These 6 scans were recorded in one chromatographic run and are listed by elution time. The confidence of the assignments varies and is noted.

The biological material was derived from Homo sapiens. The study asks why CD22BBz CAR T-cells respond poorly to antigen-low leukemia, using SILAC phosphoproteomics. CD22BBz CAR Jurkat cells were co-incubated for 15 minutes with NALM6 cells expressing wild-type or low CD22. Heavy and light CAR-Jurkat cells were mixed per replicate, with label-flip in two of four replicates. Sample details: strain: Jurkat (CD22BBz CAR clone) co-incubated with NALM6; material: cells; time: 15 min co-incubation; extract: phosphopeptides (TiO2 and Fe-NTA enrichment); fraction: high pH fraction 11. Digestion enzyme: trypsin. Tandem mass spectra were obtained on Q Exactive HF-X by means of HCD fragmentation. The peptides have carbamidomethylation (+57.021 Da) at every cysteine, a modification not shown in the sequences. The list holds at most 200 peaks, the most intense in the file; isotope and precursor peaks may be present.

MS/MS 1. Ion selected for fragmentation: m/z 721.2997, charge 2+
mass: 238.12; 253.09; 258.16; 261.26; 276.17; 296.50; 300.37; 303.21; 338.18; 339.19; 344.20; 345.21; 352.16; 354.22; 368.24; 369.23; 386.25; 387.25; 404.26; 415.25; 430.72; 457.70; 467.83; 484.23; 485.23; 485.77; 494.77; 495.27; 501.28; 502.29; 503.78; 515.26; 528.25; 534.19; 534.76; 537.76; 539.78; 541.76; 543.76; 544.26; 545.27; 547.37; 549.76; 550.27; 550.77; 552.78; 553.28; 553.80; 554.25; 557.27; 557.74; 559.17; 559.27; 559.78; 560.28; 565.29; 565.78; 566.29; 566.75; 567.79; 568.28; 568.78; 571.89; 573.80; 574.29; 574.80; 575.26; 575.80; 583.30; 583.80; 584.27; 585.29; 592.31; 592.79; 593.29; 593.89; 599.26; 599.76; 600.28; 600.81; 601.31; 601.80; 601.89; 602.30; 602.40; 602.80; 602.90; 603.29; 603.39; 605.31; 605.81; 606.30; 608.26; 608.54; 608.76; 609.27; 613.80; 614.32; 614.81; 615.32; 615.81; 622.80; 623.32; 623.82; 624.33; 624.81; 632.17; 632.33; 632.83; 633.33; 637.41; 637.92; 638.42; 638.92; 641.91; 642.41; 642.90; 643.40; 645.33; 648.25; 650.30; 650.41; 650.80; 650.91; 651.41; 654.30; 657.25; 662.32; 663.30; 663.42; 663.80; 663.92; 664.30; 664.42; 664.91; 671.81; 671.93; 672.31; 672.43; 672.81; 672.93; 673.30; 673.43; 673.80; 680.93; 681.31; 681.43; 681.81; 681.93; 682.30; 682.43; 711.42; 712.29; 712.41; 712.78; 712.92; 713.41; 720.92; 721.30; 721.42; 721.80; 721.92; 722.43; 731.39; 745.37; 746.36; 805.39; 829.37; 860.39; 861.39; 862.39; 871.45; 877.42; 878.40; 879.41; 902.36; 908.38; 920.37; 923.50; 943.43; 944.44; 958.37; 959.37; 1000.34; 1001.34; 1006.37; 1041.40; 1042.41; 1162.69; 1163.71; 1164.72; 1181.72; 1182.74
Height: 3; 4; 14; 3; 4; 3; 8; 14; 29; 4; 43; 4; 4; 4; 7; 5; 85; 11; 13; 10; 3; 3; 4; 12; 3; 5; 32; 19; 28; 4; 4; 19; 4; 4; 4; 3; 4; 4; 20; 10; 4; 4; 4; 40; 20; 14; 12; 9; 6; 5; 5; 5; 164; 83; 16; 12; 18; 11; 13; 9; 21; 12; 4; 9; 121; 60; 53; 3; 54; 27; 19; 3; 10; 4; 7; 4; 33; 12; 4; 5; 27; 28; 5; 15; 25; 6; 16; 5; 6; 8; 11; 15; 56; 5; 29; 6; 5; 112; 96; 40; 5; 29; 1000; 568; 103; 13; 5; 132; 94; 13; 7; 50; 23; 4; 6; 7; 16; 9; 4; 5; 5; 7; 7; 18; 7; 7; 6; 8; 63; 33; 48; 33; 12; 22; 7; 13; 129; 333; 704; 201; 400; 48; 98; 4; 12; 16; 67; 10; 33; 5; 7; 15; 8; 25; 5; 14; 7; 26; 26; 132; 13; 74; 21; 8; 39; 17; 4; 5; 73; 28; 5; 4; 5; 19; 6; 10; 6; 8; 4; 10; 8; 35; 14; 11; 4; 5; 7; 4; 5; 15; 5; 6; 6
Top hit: AGETRFT[Phospho]DT[Phospho]RK
Reliability: fairly confident, 95%
Competing matches: AGET[Phospho]RFTDT[Phospho]RK (doubtful, 5%)
Peak identities under the best match: y2 = 303.21, y3-H3PO4 = 386.25, y3-H3PO4 13C = 387.25, y3 = 484.23, y3 13C = 485.23, y4-H3PO4 = 501.28, y4-H3PO4 13C = 502.29, b5 = 515.26, y8-H3PO4++ = 543.76, y8-H3PO4++ 13C = 544.26, y4 = 599.26, b10++ = 648.25, precursor-H3PO4++ = 672.31, precursor-H3PO4++ 13C = 672.81, precursor-H3PO4++ 13C2 = 673.30, precursor-H2O++ = 712.29, precursor-NH3++ = 712.78, precursor++ = 721.30, precursor++ 13C = 721.80, b7-H3PO4 = 745.37, y6-H3PO4 = 829.37, b8-H3PO4 = 860.39, b8-H3PO4 13C = 861.39, b8 = 958.37, b8 13C = 959.37, b9-H3PO4 = 1041.40, b9-H3PO4 13C = 1042.41

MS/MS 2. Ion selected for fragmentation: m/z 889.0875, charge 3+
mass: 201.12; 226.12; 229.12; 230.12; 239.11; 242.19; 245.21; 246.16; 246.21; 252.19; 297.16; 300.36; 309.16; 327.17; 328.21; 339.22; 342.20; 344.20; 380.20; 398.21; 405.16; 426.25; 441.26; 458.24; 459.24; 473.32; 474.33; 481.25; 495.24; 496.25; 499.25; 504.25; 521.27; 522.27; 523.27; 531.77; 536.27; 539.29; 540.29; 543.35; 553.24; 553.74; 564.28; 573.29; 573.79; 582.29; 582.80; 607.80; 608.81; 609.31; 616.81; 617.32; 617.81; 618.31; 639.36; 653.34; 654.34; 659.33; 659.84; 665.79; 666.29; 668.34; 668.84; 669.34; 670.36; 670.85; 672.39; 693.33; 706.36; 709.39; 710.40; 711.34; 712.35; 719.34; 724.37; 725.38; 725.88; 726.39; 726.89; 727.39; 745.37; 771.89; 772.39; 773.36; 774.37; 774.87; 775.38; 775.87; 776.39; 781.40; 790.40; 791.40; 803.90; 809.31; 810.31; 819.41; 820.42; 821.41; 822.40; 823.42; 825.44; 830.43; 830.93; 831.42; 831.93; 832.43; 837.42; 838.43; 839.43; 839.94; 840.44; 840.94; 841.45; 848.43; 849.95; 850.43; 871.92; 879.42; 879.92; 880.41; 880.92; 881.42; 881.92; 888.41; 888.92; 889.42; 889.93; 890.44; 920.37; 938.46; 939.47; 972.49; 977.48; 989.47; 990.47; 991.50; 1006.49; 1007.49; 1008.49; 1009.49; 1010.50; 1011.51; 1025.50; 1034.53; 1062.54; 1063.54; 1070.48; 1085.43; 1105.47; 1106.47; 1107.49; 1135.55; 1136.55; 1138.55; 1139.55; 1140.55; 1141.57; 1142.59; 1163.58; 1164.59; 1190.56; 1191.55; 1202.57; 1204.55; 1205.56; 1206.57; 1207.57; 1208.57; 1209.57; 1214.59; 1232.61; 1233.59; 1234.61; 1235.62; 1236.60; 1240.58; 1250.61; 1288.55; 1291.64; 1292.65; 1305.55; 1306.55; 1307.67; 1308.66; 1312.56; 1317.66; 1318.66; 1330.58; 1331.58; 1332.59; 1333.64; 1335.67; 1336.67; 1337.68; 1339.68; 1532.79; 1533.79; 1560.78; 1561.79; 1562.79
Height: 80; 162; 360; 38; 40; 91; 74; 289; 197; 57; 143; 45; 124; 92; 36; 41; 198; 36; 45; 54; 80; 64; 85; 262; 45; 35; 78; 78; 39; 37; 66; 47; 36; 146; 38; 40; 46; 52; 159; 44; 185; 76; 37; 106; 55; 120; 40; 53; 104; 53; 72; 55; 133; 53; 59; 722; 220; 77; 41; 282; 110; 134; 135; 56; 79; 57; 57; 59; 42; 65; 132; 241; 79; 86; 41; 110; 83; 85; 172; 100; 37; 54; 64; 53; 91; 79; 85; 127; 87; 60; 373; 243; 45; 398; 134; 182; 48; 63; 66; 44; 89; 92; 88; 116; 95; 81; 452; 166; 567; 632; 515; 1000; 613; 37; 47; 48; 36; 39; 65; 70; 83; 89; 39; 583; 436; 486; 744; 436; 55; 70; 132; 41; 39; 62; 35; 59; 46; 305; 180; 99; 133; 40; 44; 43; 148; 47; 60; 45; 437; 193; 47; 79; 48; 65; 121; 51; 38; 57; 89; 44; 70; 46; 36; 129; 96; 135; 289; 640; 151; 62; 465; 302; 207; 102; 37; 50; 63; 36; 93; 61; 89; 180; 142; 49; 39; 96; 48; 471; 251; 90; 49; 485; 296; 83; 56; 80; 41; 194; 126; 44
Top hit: VRGGAPDPSPGATATPGAPAQPSS[Phospho]PDAR
Reliability: leaning, 80%
Competing matches: VRGGAPDPSPGATATPGAPAQPS[Phospho]SPDAR (doubtful, 10%)
Peak identities under the best match: internal-QP = 226.12, y2 = 246.16, internal-PAQ = 297.16, internal-PGAT = 327.17, internal-PGATA = 398.21, y7++ = 405.16, b5 = 441.26, y4 = 458.24, y4 13C = 459.24, internal-PGATAT = 499.25, y10-H3PO4++ = 504.25, internal-PGAPAQ = 522.27, internal-PGAPAQ 13C = 523.27, b12++ = 531.77, y10++ = 553.24, y10++ 13C = 553.74, b13-H2O++ = 573.29, b13-H2O++ 13C = 573.79, b13++ = 582.29, b14-H2O++ = 608.81, b14-H2O++ 13C = 609.31, y13-H3PO4++ = 616.81, y13-H3PO4++ 13C = 617.32, b14++ = 617.81, b14++ 13C = 618.31, b7 = 653.34, b7 13C = 654.34, b15-H2O++ = 659.33, b15-H2O++ 13C = 659.84, y13++ = 665.79, y13++ 13C = 666.29, b15++ = 668.34, b15++ 13C = 668.84, b15++ 13C2 = 669.34, y7-H3PO4 = 711.34, y7-H3PO4 13C = 712.35, b17++ = 745.37, b18-H2O++ = 771.89, b18-H2O++ 13C = 772.39, y7 = 809.31, y7 13C = 810.31, b9-H2O = 819.41, b9-H2O 13C = 820.42, b9 = 837.42, b9 13C = 838.43, b11 = 991.50, y10-H3PO4 = 1007.49, y10-H3PO4 13C = 1008.49, y10-H3PO4 13C2 = 1009.49, b12 = 1062.54, b12 13C = 1063.54, y10 = 1105.47, y10 13C = 1106.47, y12-H3PO4 = 1135.55, y12-H3PO4 13C = 1136.55, b13 = 1163.58, b13 13C = 1164.59, y13-H3PO4 = 1232.61, a15 = 1307.67, y13-H2O = 1312.56, b15-H2O = 1317.66, b15-H2O 13C = 1318.66, y13 = 1330.58, y13 13C = 1331.58, y13 13C2 = 1332.59, y14-H3PO4 = 1333.64, b15 = 1335.67, b15 13C = 1336.67, b15 13C2 = 1337.68, a18 = 1532.79, a18 13C = 1533.79, b18 = 1560.78, b18 13C = 1561.79, b18 13C2 = 1562.79

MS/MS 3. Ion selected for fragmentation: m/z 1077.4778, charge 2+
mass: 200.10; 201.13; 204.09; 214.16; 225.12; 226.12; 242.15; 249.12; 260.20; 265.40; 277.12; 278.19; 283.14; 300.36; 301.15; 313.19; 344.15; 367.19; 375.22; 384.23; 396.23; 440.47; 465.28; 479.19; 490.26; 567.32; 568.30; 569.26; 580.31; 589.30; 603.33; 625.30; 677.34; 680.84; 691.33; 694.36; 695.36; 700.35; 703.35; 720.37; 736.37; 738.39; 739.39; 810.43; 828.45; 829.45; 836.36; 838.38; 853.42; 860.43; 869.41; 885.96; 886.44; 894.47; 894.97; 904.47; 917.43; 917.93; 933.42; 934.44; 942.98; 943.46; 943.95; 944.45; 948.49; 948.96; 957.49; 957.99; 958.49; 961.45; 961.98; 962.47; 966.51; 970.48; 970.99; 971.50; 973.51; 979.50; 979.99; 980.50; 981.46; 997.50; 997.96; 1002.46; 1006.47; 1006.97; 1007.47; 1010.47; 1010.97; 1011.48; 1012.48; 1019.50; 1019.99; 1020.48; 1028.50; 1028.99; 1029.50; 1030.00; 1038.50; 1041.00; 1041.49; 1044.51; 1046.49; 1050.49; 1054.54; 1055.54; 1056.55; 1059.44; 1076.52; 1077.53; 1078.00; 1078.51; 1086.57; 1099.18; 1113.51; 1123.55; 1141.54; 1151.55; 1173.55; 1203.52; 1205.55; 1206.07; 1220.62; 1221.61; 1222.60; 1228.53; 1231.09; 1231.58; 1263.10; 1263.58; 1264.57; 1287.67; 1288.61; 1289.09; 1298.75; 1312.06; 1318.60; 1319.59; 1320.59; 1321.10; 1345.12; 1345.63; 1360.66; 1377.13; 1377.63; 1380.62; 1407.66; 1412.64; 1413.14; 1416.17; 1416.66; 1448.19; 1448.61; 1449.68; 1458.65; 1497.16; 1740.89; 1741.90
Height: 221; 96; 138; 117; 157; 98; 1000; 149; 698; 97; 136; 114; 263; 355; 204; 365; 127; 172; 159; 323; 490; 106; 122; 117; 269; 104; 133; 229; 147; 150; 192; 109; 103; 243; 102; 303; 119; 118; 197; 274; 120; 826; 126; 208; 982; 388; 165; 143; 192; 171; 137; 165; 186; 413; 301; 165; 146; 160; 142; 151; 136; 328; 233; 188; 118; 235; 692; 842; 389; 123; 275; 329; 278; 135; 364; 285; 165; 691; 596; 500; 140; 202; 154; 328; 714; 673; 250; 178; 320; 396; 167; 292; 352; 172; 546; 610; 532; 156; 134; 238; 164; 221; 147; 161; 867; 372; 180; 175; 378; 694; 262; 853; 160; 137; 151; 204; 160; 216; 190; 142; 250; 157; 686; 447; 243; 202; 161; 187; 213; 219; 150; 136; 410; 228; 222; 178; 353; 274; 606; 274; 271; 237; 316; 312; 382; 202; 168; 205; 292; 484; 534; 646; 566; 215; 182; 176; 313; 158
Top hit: TS[Phospho]PLKDNPS[Phospho]PEPQLDDIK
Reliability: tentative, 60%
Competing matches: T[Phospho]SPLKDNPS[Phospho]PEPQLDDIK (tentative, 40%)
Peak identities under the best match: y2 = 260.20, internal-LDD = 344.15, y3 = 375.22, b4 = 479.19, y4 = 490.26, internal-PQLDD = 569.26, y5 = 603.33, b7-H3PO4 = 738.39, b7-H3PO4 13C = 739.39, y7-H2O = 810.43, y7 = 828.45, y7 13C = 829.45, b7 = 836.36, y14++ = 838.38, y16-H3PO4++ = 894.47, y16-H3PO4++ 13C = 894.97, b8 = 933.42, y16-H2O++ = 934.44, y16++ = 943.46, y16++ 13C = 943.95, y16++ 13C2 = 944.45, y8 = 957.49, y8 13C = 958.49, precursor-H3PO4++ = 1028.50, y9 = 1054.54, y9 13C = 1055.54, y9 13C2 = 1056.55, y10-H3PO4 = 1123.55, y10-H2O = 1203.52, y11-H3PO4 = 1220.62, b11-H3PO4 = 1228.53, y11 = 1318.60, y11 13C = 1319.59, y13-H3PO4 = 1449.68

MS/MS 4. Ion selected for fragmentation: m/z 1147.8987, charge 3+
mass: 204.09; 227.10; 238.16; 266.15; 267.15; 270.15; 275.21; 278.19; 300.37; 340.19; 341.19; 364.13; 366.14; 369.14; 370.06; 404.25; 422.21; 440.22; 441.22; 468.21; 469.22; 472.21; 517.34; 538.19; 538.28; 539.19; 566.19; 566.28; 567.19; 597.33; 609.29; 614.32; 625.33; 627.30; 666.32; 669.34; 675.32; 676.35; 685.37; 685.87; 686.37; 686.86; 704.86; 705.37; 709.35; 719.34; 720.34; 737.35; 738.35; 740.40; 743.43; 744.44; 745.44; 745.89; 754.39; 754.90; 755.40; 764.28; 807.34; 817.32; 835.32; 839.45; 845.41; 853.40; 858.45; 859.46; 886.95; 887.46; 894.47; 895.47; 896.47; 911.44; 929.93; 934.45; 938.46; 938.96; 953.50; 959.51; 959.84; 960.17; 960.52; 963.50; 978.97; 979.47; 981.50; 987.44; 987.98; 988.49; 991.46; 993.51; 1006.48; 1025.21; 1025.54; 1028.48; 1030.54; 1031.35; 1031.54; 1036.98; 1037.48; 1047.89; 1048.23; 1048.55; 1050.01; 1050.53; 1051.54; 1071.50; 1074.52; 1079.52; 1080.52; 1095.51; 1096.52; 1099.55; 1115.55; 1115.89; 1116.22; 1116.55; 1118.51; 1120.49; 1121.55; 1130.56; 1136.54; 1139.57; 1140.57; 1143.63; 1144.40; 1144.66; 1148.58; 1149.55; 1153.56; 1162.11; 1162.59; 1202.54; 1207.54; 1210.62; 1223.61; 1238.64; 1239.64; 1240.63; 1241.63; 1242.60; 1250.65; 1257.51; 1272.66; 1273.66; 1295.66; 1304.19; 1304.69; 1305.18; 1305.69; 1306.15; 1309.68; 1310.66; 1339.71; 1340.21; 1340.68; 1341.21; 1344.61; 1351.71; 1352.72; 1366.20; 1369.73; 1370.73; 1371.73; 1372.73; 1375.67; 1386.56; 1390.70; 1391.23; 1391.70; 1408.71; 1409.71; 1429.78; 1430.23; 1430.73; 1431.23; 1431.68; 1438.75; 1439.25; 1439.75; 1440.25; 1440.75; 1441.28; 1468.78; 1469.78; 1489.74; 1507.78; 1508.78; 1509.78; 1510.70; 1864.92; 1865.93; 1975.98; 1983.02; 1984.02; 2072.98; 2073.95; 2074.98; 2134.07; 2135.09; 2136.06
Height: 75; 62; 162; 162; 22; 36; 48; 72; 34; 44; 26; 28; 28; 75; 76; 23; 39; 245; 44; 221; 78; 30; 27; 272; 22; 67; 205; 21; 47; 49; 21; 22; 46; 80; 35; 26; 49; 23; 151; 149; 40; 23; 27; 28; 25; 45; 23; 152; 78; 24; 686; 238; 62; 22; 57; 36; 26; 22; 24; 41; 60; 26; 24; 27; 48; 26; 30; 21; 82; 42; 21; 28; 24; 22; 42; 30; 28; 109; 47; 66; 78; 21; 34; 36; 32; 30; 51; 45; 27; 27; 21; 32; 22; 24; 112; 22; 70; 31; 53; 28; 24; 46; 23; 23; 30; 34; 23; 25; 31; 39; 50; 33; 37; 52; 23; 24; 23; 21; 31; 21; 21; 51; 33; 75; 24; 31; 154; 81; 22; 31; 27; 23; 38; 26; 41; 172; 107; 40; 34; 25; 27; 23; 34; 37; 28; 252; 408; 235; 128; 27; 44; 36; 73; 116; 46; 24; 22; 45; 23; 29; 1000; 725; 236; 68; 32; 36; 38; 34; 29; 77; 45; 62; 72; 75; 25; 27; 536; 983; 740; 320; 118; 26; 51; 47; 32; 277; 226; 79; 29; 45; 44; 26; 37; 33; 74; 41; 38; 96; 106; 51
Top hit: SDS[Phospho]PVPTAPTSGGPKPSTASAVPELATDPELEKK
Reliability: leaning, 65%
Competing matches: S[Phospho]DSPVPTAPTSGGPKPSTASAVPELATDPELEKK (doubtful, 25%)
Peak identities under the best match: internal-PE = 227.10, internal-PTA = 270.15, y2 = 275.21, internal-PEL = 340.19, internal-S[Phospho]PV = 364.13, b4-H3PO4 = 369.14, b3 = 370.06, y3 = 404.25, b5-H3PO4 = 468.21, y4 = 517.34, a5 = 538.19, a5 13C = 539.19, b5 = 566.19, b5 13C = 567.19, internal-PELEK = 597.33, internal-PELATD = 627.30, b7-H3PO4 = 666.32, y12-H2O++ = 676.35, y12++ = 685.37, y12++ 13C = 685.87, y12++ 13C2 = 686.37, b8-H3PO4 = 737.35, b8-H3PO4 13C = 738.35, y6 = 743.43, y6 13C = 744.44, y6 13C2 = 745.44, b7 = 764.28, b8-H2O = 817.32, b8 = 835.32, y7 = 858.45, b21-H3PO4++ = 938.46, b21-H3PO4++ 13C = 938.96, y8 = 959.51, y8 13C = 960.52, b21++ = 987.44, b22-H3PO4++ = 987.98, b22-H3PO4++ 13C = 988.49, b22-NH3++ = 1028.48, y9 = 1030.54, y9 13C = 1031.54, b22++ = 1036.98, b22++ 13C = 1037.48, b12-H3PO4 = 1079.52, b12-H3PO4 13C = 1080.52, b13-H3PO4 = 1136.54, y10 = 1143.63, y11 = 1272.66, y11 13C = 1273.66, y26-NH3++ = 1295.66, y26++ = 1304.19, y26++ 13C = 1304.69, y26++ 13C2 = 1305.18, y26++ 13C3 = 1305.69, y27++ = 1339.71, y27++ 13C = 1340.21, y12-H2O = 1351.71, y12-H2O 13C = 1352.72, y12 = 1369.73, y12 13C = 1370.73, y12 13C2 = 1371.73, y12 13C3 = 1372.73, y29-NH3++ = 1430.23, y29-NH3++ 13C = 1430.73, y29-NH3++ 13C2 = 1431.23, y29++ = 1438.75, y29++ 13C = 1439.25, y29++ 13C2 = 1439.75, y29++ 13C3 = 1440.25, y13 = 1468.78, y13 13C = 1469.78, b31-H2O++ = 1510.70, y19 = 1983.02, y19 13C = 1984.02, b22 = 2072.98

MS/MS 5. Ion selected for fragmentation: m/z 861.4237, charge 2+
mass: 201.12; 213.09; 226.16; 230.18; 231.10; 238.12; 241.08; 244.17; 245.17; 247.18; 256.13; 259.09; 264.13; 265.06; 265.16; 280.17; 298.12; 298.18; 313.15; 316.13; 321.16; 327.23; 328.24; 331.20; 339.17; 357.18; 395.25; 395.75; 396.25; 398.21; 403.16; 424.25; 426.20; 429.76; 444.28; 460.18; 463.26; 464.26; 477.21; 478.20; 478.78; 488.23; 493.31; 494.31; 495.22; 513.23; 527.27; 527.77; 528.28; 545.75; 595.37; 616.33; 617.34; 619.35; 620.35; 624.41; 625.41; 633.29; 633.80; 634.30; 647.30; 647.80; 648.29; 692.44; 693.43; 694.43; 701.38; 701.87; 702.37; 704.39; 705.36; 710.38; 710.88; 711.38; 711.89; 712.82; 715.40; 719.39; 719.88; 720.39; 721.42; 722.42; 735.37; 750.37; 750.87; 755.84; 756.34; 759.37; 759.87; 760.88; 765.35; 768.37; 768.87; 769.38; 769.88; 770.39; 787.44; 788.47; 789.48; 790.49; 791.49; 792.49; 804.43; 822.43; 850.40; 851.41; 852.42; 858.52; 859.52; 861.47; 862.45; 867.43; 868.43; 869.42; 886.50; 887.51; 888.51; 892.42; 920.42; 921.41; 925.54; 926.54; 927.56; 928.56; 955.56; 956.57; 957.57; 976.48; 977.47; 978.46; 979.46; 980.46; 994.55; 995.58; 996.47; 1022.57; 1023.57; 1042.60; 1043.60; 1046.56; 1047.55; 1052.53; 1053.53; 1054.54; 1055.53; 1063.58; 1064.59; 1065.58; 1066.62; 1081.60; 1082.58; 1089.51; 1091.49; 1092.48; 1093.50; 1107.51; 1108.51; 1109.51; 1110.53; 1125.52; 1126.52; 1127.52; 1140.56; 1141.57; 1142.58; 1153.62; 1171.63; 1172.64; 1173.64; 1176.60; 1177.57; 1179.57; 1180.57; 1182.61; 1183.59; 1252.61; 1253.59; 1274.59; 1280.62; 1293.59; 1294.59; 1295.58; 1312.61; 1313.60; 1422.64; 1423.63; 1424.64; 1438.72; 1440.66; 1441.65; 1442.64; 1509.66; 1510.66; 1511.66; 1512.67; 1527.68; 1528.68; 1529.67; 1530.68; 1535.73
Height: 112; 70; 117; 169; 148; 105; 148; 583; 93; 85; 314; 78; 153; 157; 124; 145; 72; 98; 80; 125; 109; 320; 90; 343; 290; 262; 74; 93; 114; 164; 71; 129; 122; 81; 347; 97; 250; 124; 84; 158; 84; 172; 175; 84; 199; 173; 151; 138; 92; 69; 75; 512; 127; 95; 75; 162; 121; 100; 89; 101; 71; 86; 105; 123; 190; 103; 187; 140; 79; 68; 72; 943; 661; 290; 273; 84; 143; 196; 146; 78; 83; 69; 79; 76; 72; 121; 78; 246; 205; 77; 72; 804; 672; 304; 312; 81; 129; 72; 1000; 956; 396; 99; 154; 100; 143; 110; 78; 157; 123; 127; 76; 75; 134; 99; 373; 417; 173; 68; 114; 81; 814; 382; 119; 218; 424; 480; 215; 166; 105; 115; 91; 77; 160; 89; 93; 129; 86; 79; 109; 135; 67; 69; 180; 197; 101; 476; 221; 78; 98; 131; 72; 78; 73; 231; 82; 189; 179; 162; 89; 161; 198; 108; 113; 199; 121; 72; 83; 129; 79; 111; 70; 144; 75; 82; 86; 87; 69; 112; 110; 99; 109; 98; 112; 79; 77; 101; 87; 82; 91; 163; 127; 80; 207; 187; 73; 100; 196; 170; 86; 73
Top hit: SVPGTTSS[Phospho]PLVGDISPK
Reliability: fairly confident, 95%
Competing matches: SVPGTTS[Phospho]SPLVGDISPK (doubtful, 5%)
Peak identities under the best match: y2-H2O = 226.16, internal-PGT-H2O = 238.12, y2 = 244.17, y2 13C = 245.17, internal-PGT = 256.13, internal-ISP-H2O = 280.17, internal-ISP = 298.18, y3 = 331.20, internal-PGTT = 357.18, y4 = 444.28, internal-S[Phospho]PLV = 477.21, y6 = 616.33, y6 13C = 617.34, y7 = 715.40, y15-H3PO4++ = 719.39, y15-H3PO4++ 13C = 719.88, y15-H3PO4++ 13C2 = 720.39, y15-H2O++ = 759.37, y15-H2O++ 13C = 759.87, y15++ = 768.37, y15++ 13C = 768.87, y15++ 13C2 = 769.38, y15++ 13C3 = 769.88, y9 = 925.54, y9 13C = 926.54, y10-H3PO4 = 994.55, y11-H3PO4 = 1081.60, y11 = 1179.57, y11 13C = 1180.57, y12 = 1280.62, y15 = 1535.73

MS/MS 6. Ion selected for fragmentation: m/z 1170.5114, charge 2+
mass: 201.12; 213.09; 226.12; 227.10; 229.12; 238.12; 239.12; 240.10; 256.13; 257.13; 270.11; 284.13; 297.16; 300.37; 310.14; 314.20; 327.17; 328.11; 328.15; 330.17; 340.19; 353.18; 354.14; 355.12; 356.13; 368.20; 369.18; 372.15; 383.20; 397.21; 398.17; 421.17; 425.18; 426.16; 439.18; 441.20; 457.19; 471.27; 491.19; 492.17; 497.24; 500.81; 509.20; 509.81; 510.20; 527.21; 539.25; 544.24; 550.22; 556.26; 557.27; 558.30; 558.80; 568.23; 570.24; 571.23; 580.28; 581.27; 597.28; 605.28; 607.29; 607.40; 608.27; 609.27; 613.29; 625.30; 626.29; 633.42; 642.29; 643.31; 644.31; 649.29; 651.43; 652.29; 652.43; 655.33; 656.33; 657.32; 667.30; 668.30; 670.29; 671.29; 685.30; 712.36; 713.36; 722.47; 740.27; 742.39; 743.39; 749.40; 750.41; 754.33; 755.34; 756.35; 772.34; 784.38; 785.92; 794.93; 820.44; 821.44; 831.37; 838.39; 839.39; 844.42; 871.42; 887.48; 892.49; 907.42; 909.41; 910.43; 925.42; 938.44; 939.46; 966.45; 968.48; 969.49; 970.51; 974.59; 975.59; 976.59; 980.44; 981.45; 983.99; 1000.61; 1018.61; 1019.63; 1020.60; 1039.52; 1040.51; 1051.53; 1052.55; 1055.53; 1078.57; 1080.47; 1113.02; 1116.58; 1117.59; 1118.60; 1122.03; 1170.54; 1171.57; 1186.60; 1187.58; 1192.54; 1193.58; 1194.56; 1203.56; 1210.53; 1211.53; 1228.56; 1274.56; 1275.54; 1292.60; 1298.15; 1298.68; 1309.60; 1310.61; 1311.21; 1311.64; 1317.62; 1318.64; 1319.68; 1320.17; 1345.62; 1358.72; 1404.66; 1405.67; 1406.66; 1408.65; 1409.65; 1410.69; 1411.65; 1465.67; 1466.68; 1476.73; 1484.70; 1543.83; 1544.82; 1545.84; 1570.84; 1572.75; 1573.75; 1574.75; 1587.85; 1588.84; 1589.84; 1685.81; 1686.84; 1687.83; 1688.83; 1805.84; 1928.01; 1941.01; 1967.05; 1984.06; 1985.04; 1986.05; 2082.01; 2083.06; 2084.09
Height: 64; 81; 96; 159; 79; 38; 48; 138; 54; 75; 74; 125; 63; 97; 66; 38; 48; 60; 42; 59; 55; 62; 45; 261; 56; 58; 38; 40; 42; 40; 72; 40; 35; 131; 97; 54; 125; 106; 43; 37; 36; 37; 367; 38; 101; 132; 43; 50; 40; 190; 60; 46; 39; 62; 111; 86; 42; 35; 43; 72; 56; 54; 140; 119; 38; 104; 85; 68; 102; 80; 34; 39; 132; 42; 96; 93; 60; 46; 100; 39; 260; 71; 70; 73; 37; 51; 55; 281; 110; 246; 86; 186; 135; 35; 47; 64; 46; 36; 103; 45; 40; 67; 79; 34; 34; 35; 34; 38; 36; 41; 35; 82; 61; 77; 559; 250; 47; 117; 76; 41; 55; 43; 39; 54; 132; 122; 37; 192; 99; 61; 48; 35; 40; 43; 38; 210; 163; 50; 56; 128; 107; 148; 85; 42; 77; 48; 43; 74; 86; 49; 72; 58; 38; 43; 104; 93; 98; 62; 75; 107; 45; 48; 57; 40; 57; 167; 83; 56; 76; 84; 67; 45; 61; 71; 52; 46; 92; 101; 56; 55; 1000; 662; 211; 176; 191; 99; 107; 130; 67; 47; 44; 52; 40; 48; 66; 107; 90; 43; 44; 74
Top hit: S[Phospho]AMDSPVPASMFAPEPSSPGAAR
Reliability: tentative, 45%
Competing matches: SAMDS[Phospho]PVPASMFAPEPSSPGAAR (tentative, 45%)
Peak identities under the best match: internal-PGA = 226.12, internal-PAS-H2O = 238.12, internal-PAS = 256.13, internal-PGAA = 297.16, internal-PSSP = 369.18, y5 = 471.27, internal-PSSPGA = 497.24, y6 = 558.30, internal-PASMFA = 605.28, b7-H3PO4 = 670.29, b7-H3PO4 13C = 671.29, y8 = 742.39, y8 13C = 743.39, b9-H3PO4 = 838.39, y9 = 871.42, b10-H3PO4 = 925.42, y10 = 968.48, y10 13C = 969.49, y11 = 1039.52, y12 = 1186.60, b13-H3PO4 = 1274.56, y13 = 1317.62, y14 = 1404.66, y16 = 1572.75, y16 13C = 1573.75, y16 13C2 = 1574.75